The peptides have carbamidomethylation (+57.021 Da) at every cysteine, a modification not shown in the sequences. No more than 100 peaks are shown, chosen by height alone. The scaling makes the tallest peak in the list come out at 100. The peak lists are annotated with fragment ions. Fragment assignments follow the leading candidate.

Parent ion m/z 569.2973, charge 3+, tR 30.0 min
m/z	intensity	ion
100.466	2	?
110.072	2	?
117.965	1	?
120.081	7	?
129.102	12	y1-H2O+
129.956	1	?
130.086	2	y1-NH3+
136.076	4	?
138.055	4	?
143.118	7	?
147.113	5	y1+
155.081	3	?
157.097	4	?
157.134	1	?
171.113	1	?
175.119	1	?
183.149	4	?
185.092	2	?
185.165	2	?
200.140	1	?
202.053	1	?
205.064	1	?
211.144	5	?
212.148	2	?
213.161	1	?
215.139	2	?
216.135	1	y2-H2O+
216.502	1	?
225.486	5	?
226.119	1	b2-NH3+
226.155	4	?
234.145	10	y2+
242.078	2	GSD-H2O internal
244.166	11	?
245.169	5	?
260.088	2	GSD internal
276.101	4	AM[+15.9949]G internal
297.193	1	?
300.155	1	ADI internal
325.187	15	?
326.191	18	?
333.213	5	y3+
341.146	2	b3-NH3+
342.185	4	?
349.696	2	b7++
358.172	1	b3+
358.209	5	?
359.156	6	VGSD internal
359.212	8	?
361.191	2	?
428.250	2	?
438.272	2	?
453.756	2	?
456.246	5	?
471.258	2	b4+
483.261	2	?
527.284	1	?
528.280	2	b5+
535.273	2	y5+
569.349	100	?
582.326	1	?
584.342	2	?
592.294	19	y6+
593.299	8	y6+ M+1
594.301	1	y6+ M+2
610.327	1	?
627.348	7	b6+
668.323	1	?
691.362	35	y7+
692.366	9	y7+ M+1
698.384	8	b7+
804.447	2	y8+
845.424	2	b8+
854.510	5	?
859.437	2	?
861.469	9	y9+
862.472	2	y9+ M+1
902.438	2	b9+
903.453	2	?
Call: [+43.0058]-KADIGVAM[+15.9949]GIVGSDVSK (prob. 0.85)
Modified residues: carbamylation on the N-terminus and oxidation on M8; Error: -0.9 ppm; Explained intensity: 38%; Bond coverage: 13 of 16; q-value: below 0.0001; From protein: Sodium/potassium-transporting ATPase subunit alpha-1 (Atp1a1, Q8VDN2); Protein positions: 727-743; Species: Mus musculus; Measured neutral mass: 1704.870 Da

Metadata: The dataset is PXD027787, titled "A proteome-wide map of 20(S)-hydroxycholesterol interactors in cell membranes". Sample origin: Mus musculus. Sample details: strain: NIH3T3; material: cell lysate; extract: biotinylated 20(S)-hydroxycholesterol probe pulldown. Protease: trypsin. Fragmentation type: HCD.